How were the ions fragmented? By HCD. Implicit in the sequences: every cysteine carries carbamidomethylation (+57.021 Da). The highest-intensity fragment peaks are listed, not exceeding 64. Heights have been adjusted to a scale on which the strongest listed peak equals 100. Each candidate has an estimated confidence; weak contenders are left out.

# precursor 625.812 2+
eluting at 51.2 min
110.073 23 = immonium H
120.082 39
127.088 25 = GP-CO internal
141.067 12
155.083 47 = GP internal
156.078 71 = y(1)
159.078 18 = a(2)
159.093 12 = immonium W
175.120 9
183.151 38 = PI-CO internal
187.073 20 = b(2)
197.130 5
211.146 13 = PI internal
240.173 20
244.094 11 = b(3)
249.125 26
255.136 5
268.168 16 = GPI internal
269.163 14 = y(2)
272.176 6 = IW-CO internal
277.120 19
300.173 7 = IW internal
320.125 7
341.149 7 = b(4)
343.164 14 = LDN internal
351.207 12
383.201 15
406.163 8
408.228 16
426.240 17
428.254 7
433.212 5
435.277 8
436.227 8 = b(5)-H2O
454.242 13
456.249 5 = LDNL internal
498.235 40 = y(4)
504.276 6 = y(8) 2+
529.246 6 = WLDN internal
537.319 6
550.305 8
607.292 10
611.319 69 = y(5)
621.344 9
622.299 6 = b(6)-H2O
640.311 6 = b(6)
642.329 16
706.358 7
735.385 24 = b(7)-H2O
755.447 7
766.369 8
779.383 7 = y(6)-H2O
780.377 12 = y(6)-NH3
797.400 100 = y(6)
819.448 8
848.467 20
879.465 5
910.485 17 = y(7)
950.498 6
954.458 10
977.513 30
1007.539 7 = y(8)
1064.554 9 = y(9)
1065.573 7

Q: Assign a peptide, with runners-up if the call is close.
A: GEGPIWLDNLH, 99%

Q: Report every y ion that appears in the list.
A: y1, y2, y4, y5, y6, y7, y8 and y9.

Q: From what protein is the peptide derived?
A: Lysyl oxidase homolog 2 (LOXL2, Q9Y4K0), residues 117 to 127.

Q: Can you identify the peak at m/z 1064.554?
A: m/z 1064.554 is assigned as y(9), that is, the last 9 residues (GPIWLDNLH), charge 1+.

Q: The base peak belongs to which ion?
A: mz=797.400; ion=y(6); description=the last 6 residues (WLDNLH), charge 1+